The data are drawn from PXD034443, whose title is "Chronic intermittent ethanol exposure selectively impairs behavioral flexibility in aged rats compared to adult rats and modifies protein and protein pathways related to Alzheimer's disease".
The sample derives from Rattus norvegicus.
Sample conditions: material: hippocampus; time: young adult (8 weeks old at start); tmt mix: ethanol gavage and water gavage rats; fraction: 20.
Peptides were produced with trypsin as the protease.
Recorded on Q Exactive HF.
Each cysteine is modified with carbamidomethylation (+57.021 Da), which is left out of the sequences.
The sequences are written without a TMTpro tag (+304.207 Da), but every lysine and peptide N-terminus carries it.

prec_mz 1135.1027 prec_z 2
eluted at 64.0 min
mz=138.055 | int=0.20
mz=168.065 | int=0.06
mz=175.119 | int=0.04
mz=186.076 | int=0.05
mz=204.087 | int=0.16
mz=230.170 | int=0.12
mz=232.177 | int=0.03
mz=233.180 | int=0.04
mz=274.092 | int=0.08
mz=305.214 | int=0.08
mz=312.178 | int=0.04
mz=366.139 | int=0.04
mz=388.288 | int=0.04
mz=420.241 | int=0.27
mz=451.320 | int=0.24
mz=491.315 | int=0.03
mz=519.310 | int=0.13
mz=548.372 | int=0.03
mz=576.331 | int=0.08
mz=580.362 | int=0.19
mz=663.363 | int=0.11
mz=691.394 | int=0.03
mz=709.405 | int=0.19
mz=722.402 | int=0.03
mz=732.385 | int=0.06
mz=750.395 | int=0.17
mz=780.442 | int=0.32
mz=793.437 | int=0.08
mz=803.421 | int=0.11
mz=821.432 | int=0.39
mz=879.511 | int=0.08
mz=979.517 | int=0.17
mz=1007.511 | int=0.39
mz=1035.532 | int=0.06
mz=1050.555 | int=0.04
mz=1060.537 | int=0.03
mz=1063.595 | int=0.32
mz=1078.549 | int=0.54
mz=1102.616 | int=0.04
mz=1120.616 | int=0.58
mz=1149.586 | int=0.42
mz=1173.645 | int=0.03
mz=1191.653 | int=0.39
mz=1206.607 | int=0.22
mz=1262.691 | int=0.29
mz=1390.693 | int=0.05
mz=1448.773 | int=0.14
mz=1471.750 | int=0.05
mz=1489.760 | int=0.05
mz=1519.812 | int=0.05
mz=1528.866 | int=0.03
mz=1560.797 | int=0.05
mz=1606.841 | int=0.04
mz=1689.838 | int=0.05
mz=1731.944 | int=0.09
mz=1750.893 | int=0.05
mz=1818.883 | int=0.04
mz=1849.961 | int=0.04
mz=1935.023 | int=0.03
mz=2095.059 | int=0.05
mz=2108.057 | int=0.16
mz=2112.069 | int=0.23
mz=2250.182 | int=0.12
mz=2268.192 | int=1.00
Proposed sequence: DVGSSAWAAGPSVAEEK [confident]
Modifications: only the fixed ones | Calculated monoisotopic mass: 2268.1883 Da | Share of listed intensity explained: 71% | Organism: Rattus norvegicus | Precursor neutral mass: 2268.191 Da
Labelled peaks: 451.32 y1, 580.36 y2, 709.41 y3, 780.44 y4, 879.51 y5, 1063.60 y7, 1120.62 y8, 1191.65 y9, 1262.69 y10, 1448.77 y11, 1519.81 y12, 1606.84 y13, 1750.89 y15, 1849.96 y16, 420.24 b1, 519.31 b2, 576.33 b3, 663.36 b4, 750.40 b5, 821.43 b6, 1007.51 b7, 1078.55 b8, 1149.59 b9, 1206.61 b10, 1390.69 b12, 1489.76 b13, 1560.80 b14, 1689.84 b15, 1818.88 b16, 691.39 y3-H2O, 1102.62 y8-H2O, 1173.65 y9-H2O, 732.39 b5-H2O, 803.42 b6-H2O, 1060.54 b8-H2O, 1471.75 b13-H2O, 491.32 a2, 722.40 a5, 793.44 a6, 979.52 a7, 1050.56 a8, 305.21 intact tag